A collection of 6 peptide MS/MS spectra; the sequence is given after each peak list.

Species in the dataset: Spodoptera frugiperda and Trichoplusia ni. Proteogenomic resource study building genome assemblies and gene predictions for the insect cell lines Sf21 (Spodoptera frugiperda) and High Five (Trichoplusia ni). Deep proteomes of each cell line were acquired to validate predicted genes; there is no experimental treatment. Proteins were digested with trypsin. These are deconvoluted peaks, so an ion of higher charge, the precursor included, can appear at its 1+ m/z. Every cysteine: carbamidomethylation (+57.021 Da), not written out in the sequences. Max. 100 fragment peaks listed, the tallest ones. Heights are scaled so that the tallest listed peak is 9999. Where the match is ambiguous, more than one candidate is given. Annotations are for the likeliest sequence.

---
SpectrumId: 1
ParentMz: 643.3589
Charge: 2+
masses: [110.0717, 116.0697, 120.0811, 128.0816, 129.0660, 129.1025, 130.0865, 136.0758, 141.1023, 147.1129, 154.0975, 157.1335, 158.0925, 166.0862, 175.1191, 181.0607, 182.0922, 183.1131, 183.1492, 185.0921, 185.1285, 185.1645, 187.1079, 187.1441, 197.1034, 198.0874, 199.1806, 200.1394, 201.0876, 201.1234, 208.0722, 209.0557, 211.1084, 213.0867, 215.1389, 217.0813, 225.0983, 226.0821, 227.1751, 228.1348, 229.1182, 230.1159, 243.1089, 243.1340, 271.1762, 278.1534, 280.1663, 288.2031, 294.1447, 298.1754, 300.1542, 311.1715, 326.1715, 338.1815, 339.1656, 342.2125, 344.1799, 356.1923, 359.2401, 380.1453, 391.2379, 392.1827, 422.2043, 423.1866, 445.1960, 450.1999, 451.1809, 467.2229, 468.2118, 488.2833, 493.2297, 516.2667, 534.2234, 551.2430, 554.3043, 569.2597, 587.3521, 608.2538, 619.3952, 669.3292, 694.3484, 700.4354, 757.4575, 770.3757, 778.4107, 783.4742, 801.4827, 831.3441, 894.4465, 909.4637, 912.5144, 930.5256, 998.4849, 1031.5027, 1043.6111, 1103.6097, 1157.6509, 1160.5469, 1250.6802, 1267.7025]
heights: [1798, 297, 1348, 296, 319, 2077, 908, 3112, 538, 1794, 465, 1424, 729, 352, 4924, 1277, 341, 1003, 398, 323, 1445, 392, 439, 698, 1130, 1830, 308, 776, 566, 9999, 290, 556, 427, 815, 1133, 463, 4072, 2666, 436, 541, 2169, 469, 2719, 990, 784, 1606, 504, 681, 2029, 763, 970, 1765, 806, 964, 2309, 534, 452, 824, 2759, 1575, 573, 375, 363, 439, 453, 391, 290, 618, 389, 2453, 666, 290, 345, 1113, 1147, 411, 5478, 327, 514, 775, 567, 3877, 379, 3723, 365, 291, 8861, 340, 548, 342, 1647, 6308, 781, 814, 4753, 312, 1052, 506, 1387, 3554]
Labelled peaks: 175.1191 is y1 +R | 288.2031 is y2 +I | 359.2401 is y3 +A | 488.2833 is y4 +E | 587.3521 is y5 +V | 700.4354 is y6 +I | 801.4827 is y7 +T | 930.5256 is y8 +E | 1043.6111 is y9 +L | 1157.6509 is y10 +N | 243.1089 is b2 +QN | 356.1923 is b3 +L | 158.0925 is y1-17 | 271.1762 is y2-17 | 342.2125 is y3-17 | 783.4742 is y7-18 | 912.5144 is y8-18 | 225.0983 is b2-18 | 226.0821 is b2-17 | 338.1815 is b3-18 | 339.1656 is b3-17 | 467.2229 is b4-18 | 468.2118 is b4-17 | 569.2597 is b5-17 | 909.4637 is b8-18 | 157.1335 is int. AI-28 | 185.1285 is int. AI | 187.1441 is int. TI-28 | 200.1394 is int. NL-28 | 201.0876 is int. EA | 201.1234 is int. VE-28 | 211.1084 is int. VE-18 | 215.1389 is int. TI | 228.1348 is int. NL | 229.1182 is int. VE | 243.1340 is int. LE | 300.1542 is int. VEA | 326.1715 is int. LET-18 | 344.1799 is int. LET
ID: QNLETIVEAIR (prob. 99%)
Molecular formula: C55H96N16O19
Monoisotopic mass: 1284.7038 Da
Precursor error: -0.4 ppm
Neutral mass: 1284.703 Da
Residues whose order the peaks leave open: none

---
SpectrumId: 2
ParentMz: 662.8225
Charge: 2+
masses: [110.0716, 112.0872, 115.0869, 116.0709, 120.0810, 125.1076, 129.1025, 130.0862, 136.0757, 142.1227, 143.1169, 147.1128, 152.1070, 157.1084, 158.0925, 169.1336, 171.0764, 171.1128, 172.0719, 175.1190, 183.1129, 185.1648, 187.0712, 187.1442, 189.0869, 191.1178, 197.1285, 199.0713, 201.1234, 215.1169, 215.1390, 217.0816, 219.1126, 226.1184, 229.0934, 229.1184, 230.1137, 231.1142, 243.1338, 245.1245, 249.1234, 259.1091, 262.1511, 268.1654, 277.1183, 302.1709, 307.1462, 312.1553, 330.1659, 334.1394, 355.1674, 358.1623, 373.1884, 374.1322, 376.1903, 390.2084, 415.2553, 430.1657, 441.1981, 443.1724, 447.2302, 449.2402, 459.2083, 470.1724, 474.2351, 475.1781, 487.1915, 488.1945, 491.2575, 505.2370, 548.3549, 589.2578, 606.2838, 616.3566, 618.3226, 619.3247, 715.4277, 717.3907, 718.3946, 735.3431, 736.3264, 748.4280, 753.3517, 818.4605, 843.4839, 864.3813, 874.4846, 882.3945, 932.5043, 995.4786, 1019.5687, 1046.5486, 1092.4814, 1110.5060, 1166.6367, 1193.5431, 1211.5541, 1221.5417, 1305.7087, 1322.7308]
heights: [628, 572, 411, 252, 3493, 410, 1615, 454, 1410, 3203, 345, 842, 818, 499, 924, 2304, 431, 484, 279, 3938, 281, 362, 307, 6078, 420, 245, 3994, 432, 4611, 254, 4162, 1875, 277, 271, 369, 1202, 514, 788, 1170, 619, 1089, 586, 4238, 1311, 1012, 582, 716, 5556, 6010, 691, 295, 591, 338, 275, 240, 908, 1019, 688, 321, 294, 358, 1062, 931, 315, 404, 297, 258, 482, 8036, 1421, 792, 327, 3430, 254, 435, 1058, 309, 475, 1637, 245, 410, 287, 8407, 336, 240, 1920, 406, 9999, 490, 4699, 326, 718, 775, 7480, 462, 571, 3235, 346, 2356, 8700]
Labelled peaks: 175.1190 is y1 +R | 262.1511 is y2 +S | 390.2084 is y3 +Q | 491.2575 is y4 +T | 606.2838 is y5 +D | 753.3517 is y6 +F | 882.3945 is y7 +E | 995.4786 is y8 +I | 1110.5060 is y9 +D | 1211.5541 is y10 +T | 215.1390 is b2 +IT | 330.1659 is b3 +D | 157.1084 is y1-18 | 158.0925 is y1-17 | 245.1245 is y2-17 | 474.2351 is y4-17 | 589.2578 is y5-17 | 735.3431 is y6-18 | 736.3264 is y6-17 | 864.3813 is y7-18 | 1193.5431 is y10-18 | 197.1285 is b2-18 | 312.1553 is b3-18 | 187.1442 is a2 | 302.1709 is a3 | 189.0869 is int. TD-28 | 199.0713 is int. TD-18 | 201.1234 is int. DI-28 | 217.0816 is int. TD | 229.1184 is int. DI | 230.1137 is int. TQ | 243.1338 is int. IE | 249.1234 is int. EF-28 | 259.1091 is int. EF-18 | 277.1183 is int. EF | 358.1623 is int. DIE | 459.2083 is int. TDIE | 112.0872 is immonium R-17 | 120.0810 is immonium F
ID: ITDIEFDTQSR (prob. 99%)
Molecular formula: C56H89N15O22
Monoisotopic mass: 1323.6307 Da
Precursor error: -0.2 ppm
Neutral mass: 1323.630 Da
Residues whose order the peaks leave open: none

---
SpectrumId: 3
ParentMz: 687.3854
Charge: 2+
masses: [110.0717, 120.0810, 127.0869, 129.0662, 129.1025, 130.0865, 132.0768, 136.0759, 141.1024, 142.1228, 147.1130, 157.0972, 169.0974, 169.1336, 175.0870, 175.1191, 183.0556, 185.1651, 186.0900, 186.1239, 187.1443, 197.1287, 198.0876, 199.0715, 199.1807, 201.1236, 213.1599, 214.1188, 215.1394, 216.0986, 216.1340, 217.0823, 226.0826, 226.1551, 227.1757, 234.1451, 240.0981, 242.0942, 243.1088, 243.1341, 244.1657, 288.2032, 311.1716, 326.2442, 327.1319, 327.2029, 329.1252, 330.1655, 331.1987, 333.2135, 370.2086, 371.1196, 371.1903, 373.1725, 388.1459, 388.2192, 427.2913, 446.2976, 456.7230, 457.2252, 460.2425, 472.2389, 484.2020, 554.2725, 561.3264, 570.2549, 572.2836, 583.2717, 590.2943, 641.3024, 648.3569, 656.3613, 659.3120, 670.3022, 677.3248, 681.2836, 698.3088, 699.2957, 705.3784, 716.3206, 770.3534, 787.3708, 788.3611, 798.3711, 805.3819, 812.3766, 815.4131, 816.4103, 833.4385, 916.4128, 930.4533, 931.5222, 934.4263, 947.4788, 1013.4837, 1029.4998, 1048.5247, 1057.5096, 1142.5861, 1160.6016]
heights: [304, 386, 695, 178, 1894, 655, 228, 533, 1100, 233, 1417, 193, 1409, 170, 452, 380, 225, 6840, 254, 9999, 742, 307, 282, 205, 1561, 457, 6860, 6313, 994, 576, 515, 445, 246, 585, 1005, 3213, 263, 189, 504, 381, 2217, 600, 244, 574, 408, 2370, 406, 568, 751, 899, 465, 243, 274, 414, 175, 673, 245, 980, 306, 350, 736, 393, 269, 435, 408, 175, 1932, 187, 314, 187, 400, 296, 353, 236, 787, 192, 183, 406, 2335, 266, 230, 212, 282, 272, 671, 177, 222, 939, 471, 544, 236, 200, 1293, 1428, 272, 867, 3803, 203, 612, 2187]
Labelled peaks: 147.1130 is y1 +K | 234.1451 is y2 +S | 333.2135 is y3 +V | 446.2976 is y4 +L | 561.3264 is y5 +D | 648.3569 is y6 +S | 705.3784 is y7 +G | 833.4385 is y8 +Q | 947.4788 is y9 +N | 1048.5247 is y10 +T | 213.1599 is b2 +VL | 326.2442 is b3 +L | 427.2913 is b4 +T | 129.1025 is y1-18 | 130.0865 is y1-17 | 216.1340 is y2-18 | 816.4103 is y8-17 | 930.4533 is y9-17 | 185.1651 is a2 | 373.1725 is int. GSDL | 388.1459 is int. QGSD
ID: VLLTNQGSDLVSK (prob. 99%)
Molecular formula: C59H104N16O21
Monoisotopic mass: 1372.7562 Da
Precursor error: +0.0 ppm
Neutral mass: 1372.756 Da
Residues whose order the peaks leave open: V1-L2

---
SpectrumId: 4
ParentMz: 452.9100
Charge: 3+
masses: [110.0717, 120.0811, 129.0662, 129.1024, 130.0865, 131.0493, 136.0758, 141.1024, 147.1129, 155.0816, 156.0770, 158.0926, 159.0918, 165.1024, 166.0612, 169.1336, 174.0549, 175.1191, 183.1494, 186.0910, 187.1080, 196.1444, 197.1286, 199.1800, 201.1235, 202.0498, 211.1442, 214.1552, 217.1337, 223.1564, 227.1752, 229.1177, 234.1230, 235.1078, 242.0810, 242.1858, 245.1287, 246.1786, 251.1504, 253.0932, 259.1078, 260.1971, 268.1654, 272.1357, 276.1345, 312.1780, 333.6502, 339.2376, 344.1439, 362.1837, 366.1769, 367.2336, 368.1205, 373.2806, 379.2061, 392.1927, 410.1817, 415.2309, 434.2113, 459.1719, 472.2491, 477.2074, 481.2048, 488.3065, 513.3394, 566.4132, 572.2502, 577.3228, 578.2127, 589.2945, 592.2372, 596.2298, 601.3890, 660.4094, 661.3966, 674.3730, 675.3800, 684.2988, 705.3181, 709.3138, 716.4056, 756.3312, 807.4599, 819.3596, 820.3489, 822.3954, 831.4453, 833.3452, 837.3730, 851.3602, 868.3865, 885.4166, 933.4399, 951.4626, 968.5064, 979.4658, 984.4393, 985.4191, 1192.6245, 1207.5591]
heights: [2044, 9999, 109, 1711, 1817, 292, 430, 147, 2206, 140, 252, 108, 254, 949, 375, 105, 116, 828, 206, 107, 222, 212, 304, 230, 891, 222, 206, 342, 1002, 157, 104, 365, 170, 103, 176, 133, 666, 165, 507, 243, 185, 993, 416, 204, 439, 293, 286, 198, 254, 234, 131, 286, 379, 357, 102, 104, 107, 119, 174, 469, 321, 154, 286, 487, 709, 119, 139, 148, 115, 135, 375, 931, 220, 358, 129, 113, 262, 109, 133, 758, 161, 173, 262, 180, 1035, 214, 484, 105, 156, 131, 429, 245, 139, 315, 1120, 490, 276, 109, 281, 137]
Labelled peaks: 147.1129 is y1 +K | 260.1971 is y2 +L | 373.2806 is y3 +I | 488.3065 is y4 +D | 601.3890 is y5 +I | 831.4453 is y7 +DD | 968.5064 is y8 +H | 276.1345 is b2 +FQ | 756.3312 is b6 | 984.4393 is b8 +ID | 129.1024 is y1-18 | 130.0865 is y1-17 | 242.1858 is y2-18 | 1192.6245 is y10-17 | 259.1078 is b2-17 | 199.1800 is int. IL-28 | 201.1235 is int. DI-28 | 223.1564 is int. IH-28 | 227.1752 is int. IL | 229.1177 is int. DI | 251.1504 is int. IH | 253.0932 is int. HD | 344.1439 is int. DDI | 366.1769 is int. IHD | 368.1205 is int. HDD | 379.2061 is int. QIH | 459.1719 is int. DDID | 481.2048 is int. IHDD | 110.0717 is immonium H | 120.0811 is immonium F
ID: FQIHDDIDILK (prob. 99%)
Molecular formula: C62H97N15O19
Monoisotopic mass: 1355.7085 Da
Precursor error: -0.3 ppm
Neutral mass: 1355.708 Da
Residues whose order the peaks leave open: F1-Q2

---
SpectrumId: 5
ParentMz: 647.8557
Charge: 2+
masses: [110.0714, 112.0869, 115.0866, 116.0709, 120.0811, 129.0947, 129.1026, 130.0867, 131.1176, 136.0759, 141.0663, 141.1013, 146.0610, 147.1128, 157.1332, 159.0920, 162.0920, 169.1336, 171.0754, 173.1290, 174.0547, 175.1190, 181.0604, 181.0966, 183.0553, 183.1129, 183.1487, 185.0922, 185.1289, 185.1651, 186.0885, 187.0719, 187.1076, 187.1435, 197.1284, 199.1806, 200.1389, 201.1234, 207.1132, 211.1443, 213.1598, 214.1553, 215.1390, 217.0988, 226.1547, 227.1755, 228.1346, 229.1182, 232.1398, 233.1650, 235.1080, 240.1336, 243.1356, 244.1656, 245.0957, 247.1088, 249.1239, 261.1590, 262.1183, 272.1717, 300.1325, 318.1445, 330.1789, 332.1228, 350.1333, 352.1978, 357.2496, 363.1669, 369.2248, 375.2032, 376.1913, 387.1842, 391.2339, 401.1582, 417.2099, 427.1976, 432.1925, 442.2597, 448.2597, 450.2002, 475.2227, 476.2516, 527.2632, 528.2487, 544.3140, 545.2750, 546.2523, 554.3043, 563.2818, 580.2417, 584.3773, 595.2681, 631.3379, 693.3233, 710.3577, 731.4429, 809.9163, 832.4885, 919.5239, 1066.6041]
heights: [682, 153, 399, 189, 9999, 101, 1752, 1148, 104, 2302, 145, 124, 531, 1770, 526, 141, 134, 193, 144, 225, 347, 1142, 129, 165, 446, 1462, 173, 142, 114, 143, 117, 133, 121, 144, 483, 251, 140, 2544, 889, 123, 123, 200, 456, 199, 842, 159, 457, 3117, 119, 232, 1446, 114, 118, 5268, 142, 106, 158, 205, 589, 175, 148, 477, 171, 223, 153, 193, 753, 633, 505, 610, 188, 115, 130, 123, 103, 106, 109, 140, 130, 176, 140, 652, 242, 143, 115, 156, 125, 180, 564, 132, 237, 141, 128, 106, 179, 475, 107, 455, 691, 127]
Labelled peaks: 147.1128 is y1 +K | 244.1656 is y2 +P | 357.2496 is y3 +L | 584.3773 is y5 +NL | 731.4429 is y6 +F | 832.4885 is y7 +T | 919.5239 is y8 +S | 229.1182 is b2 +LD | 129.1026 is y1-18 | 130.0867 is y1-17 | 226.1547 is y2-18 | 546.2523 is b5-18 | 693.3233 is b6-18 | 201.1234 is a2 | 183.1487 is int. LP-28 | 199.1806 is int. LL-28 | 200.1389 is int. NL-28 | 207.1132 is int. FS-28 | 211.1443 is int. LP | 217.0988 is int. FS-18 | 227.1755 is int. LL | 228.1346 is int. NL | 235.1080 is int. FS | 249.1239 is int. TF | 262.1183 is int. FN | 332.1228 is int. DFS-18 | 350.1333 is int. DFS | 363.1669 is int. TFN | 375.2032 is int. FNL | 450.2002 is int. STFN | 476.2516 is int. TFNL | 120.0811 is immonium F
ID: LDFSTFNLLPK (prob. 99%)
Molecular formula: C62H95N13O17
Monoisotopic mass: 1293.6969 Da
Precursor error: -0.0 ppm
Neutral mass: 1293.697 Da
Residues whose order the peaks leave open: L1-D2, N7-L8

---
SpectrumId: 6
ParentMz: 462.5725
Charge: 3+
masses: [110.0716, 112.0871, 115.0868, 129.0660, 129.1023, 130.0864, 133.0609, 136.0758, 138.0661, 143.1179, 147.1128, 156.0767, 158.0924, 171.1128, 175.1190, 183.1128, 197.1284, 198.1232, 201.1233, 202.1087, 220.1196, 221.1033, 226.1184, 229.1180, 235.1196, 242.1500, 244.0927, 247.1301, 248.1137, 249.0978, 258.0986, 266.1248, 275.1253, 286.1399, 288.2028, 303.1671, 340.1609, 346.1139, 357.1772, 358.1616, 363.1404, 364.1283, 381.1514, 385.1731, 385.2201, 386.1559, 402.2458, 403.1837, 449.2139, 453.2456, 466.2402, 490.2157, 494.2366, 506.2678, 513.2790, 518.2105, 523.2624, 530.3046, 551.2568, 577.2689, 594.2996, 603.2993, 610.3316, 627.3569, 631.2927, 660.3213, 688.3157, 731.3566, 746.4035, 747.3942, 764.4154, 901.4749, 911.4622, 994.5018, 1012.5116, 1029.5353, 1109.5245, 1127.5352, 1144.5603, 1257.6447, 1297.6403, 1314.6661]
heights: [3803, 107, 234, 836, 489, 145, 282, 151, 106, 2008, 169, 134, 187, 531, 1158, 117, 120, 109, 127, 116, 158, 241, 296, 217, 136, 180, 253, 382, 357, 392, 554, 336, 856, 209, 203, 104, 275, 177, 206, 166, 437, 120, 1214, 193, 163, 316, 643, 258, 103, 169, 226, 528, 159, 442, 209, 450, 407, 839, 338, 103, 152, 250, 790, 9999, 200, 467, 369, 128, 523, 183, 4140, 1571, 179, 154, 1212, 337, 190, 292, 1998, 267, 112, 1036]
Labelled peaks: 175.1190 is y1 +R | 288.2028 is y2 +L | 402.2458 is y3 +N | 530.3046 is y4 +Q | 627.3569 is y5 +P | 764.4154 is y6 +H | 901.4749 is y7 +H | 1029.5353 is y8 +Q | 1144.5603 is y9 +D | 1257.6447 is y10 +L | 1314.6661 is y11 +G | 129.0660 is b2 +AG | 242.1500 is b3 +L | 357.1772 is b4 +D | 158.0924 is y1-17 | 385.2201 is y3-17 | 513.2790 is y4-17 | 610.3316 is y5-17 | 747.3942 is y6-17 | 1012.5116 is y8-17 | 1127.5352 is y9-17 | 1297.6403 is y11-17 | 143.1179 is int. GL-28 | 171.1128 is int. GL | 198.1232 is int. PQ-28 | 201.1233 is int. LD-28 | 226.1184 is int. PQ | 229.1180 is int. LD | 235.1196 is int. HP | 244.0927 is int. DQ | 247.1301 is int. HH-28 | 266.1248 is int. QH | 275.1253 is int. HH | 286.1399 is int. GLD | 340.1609 is int. PQN | 381.1514 is int. DQH | 403.1837 is int. QHH | 453.2456 is int. PQNL | 494.2366 is int. LDQH | 518.2105 is int. DQHH | 110.0716 is immonium H | 112.0871 is immonium R-17
ID: AGLDQHHPQNLR (prob. 99%)
Molecular formula: C58H92N22O18
Monoisotopic mass: 1384.6960 Da
Precursor error: -0.2 ppm
Neutral mass: 1384.696 Da
Residues whose order the peaks leave open: none